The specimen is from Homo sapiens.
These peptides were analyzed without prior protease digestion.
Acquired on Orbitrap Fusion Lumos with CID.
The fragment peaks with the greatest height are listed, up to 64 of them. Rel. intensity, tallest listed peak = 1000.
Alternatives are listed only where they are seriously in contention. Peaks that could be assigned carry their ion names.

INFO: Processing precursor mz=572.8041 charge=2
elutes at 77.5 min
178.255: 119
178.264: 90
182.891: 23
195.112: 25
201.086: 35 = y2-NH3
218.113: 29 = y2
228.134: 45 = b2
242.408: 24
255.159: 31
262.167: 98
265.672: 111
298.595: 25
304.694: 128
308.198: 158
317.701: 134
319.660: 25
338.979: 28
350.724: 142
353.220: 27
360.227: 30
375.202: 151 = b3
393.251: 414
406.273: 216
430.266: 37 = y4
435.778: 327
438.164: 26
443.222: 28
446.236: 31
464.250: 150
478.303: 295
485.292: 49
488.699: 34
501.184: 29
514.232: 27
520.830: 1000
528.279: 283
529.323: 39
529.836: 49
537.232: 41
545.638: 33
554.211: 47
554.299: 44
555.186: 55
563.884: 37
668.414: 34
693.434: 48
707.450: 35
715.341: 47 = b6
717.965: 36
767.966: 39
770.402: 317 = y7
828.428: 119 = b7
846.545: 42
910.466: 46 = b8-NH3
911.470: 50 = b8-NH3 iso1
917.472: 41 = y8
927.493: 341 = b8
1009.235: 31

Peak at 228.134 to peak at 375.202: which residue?
The gap is 147.068, which matches phenylalanine (F), residue mass 147.068.

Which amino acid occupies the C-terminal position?
A, alanine.

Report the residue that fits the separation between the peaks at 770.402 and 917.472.
Peak-to-peak difference 147.070; matches phenylalanine (F), residue mass 147.068.

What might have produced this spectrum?
NLFPENLVQA (0.99)